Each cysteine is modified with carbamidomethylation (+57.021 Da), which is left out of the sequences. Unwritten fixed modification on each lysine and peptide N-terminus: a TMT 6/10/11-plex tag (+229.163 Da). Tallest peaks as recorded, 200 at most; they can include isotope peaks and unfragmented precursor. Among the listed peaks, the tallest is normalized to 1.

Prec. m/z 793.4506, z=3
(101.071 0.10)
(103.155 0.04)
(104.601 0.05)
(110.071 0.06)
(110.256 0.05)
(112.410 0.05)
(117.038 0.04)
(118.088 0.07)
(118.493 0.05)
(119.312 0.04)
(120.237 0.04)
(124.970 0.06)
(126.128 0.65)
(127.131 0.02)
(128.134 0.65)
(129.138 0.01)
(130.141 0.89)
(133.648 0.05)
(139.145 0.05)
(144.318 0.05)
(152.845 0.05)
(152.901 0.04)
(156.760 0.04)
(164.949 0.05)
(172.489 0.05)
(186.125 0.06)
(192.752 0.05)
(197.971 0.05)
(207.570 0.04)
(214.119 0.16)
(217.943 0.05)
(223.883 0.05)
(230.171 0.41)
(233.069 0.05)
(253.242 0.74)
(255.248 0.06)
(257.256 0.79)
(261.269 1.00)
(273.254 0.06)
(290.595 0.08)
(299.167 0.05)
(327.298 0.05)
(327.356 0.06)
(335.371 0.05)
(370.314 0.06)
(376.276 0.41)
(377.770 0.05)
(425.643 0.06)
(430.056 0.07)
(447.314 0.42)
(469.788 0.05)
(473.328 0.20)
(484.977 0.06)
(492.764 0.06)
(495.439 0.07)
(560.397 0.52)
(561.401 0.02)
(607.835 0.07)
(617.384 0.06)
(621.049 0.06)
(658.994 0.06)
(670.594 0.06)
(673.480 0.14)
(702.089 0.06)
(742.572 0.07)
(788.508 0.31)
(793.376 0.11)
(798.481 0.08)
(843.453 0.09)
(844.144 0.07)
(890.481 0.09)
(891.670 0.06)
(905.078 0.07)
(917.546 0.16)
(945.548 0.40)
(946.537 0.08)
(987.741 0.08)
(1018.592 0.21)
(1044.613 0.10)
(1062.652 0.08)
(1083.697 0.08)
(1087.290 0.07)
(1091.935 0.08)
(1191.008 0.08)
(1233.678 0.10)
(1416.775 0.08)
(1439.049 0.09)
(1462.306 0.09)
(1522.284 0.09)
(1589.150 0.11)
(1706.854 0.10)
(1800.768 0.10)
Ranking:
#1 KNEDVTSQTEDILAK (0.99)
Mods: only the fixed ones | Theoretical neutral mass: 2377.3309 Da | Precursor error: -0.4 ppm | Share of listed intensity explained: 44% | Source protein: Uncharacterized protein (MGAL_10B085154, A0A8B6C705) | Observed mass: 2377.330 Da
Annotation: 101.071 -> imm Q, 126.128 -> tag reporter, 127.131 -> tag reporter, 128.134 -> tag reporter, 129.138 -> tag reporter, 130.141 -> tag reporter, 230.171 -> tag ion, 376.276 -> y1, 447.314 -> y2, 560.397 -> y3, 561.401 -> y3 13C, 607.835 -> b7-H2O++, 673.480 -> y4, 788.508 -> y5, 917.546 -> y6, 945.548 -> b4, 1018.592 -> y7, 1044.613 -> b5, 1233.678 -> y9, 1416.775 -> y11-NH3

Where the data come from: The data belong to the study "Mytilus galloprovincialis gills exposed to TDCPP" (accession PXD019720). The sample material stems from Mytilus galloprovincialis. Conditions of this sample: run type: fraction series; material: gills; mixed conditions: control, solvent control (acetone) and TDCPP 10 µg/L at 7 and 28 days; extract: high pH reversed-phase peptide fraction; fraction: fraction 4. The digesting enzyme was trypsin. Tandem mass spectra were obtained on LTQ Orbitrap Elite.